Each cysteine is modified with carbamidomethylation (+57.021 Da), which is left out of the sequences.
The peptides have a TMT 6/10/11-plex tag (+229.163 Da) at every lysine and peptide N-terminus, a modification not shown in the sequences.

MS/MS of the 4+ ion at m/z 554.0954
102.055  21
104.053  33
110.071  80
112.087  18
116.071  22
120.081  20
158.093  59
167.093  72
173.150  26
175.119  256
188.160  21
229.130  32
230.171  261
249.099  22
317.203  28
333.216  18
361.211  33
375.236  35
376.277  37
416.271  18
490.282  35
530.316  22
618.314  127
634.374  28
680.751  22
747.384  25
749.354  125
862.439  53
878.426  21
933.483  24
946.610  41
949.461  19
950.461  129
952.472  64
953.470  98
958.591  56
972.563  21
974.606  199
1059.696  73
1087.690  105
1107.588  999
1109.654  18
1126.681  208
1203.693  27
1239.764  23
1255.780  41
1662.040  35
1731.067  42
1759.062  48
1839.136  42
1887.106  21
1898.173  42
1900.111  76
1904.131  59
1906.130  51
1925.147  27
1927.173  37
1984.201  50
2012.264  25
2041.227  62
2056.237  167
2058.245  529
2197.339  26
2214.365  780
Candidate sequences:
- SVNSKIPAPKESLR | very strong, 99%
PTMs: only the fixed ones; Monoisotopic mass: 2212.3512 Da; Mass error: +0.6 ppm; Bond coverage: 8 of 13; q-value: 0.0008; Protein match: Kinesin-like protein KIF2C (KIF2C, Q99661); Location: 95-108; Observed mass: 2212.352 Da
Marked peaks:
- 175.12: y1
- 375.24: y3
- 958.59: y6
- 1126.68: y8
- 1239.76: y9
- 317.20: b1
- 416.27: b2
- 530.32: b3
- 974.61: b5
- 1087.69: b6
- 1255.78: b8
- 1839.14: b11
- 158.09: y1-NH3
- 1109.65: y8-NH3
- 946.61: a5
- 1059.70: a6
- 102.06: imm E
- 112.09: imm R-NH3
- 230.17: cleaved tag

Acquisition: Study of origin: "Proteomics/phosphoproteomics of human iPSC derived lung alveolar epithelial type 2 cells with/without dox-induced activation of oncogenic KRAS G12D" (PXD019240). Sample from Homo sapiens. Recorded for this sample: strain: iPSC line with NKX2-1 GFP and SFTPC tdTomato reporters; material: iPSC-derived alveolar epithelial type 2 cells; genotype: doxycycline-inducible KRAS G12D in AAVS1; extract: whole proteome; tmt mix: doxycycline vs vehicle. Protease used: trypsin. The mass spectrometer was Q Exactive HF-X. Note that fragments of known charge are reported as if singly charged.